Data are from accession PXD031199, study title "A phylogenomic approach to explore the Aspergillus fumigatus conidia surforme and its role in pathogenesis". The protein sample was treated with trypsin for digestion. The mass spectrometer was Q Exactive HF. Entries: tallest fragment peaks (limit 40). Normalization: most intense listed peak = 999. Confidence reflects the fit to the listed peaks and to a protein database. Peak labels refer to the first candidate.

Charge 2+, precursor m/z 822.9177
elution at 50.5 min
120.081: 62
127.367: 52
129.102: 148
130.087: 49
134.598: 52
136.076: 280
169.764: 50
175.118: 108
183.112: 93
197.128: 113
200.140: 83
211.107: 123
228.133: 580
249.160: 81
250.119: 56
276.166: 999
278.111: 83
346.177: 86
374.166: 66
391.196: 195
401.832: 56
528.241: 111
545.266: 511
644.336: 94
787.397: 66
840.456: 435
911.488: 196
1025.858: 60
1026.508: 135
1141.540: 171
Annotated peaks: y1 +R at 175.118, y2 +T at 276.166, y5 +PGD at 545.266, y6 +V at 644.336, y8 +PV at 840.456, y9 +A at 911.488, y10 +D at 1026.508, y11 +D at 1141.540, b2 +LN at 228.133, b3 +Y at 391.196, y5-NH3 at 528.241, b2-NH3 at 211.107, b3-NH3 at 374.166, a2 at 200.140, int. PV at 197.128, int. NY-CO at 250.119, int. NY at 278.111, immonium Y at 136.076
Peptide matches:
1. LNYLDDAPVVPGDTR, probability 0.99
Formula: C72H113N19O25
Explained intensity: 84%
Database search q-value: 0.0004
Precursor neutral mass: 1643.821 Da